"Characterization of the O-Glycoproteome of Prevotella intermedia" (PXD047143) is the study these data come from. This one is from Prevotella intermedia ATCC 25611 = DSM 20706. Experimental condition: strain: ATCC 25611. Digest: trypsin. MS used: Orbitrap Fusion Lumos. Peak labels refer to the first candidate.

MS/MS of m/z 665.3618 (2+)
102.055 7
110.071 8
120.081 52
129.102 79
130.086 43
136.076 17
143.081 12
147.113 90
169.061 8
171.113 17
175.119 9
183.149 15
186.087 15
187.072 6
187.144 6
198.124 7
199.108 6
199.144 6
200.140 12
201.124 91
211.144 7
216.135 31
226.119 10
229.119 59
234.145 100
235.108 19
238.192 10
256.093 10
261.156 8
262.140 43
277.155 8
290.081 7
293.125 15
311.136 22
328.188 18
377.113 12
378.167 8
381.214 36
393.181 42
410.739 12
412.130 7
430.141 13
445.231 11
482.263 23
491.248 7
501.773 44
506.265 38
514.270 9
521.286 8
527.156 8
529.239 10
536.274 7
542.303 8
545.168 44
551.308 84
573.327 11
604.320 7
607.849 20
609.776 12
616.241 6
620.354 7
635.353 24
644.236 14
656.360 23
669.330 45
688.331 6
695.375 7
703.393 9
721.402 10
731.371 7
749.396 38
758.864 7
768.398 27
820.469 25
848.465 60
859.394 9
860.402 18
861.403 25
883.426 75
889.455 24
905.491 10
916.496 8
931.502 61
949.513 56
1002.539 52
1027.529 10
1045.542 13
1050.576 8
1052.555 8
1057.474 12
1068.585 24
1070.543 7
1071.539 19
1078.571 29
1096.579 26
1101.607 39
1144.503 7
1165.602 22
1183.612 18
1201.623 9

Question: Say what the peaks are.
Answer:
y1: 147.113
y2: 234.145
y3: 381.214
y4: 482.263
y6: 695.375
y7: 889.455
y7(2+): 445.231
y8: 1002.539
y8(2+): 501.773
y9: 1101.607
y9(2+): 551.308
y10(2+): 607.849
b2: 229.119
b3: 328.188
b5: 635.353
b6: 749.396
b7: 848.465
b8: 949.513
b9: 1096.579
b10: 1183.612
y1-H2O: 129.102
y1-NH3: 130.086
y2-H2O: 216.135
y9-H2O(2+): 542.303
b8-H2O: 931.502
b9-H2O: 1078.571
b10-H2O: 1165.602
a2: 201.124
a6: 721.402
a7: 820.469
a9: 1068.585
precursor-H2O(2+): 656.360
internal-FS: 235.108
internal-VLH(cam)N: 521.286
imm. H: 110.071
imm. F: 120.081

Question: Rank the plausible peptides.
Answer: {"DIVLH(cam)NVTFSK": "probable, 90%"}

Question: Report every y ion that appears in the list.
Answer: y1, y2, y3, y4, y6, y7, y8, y9 and y10.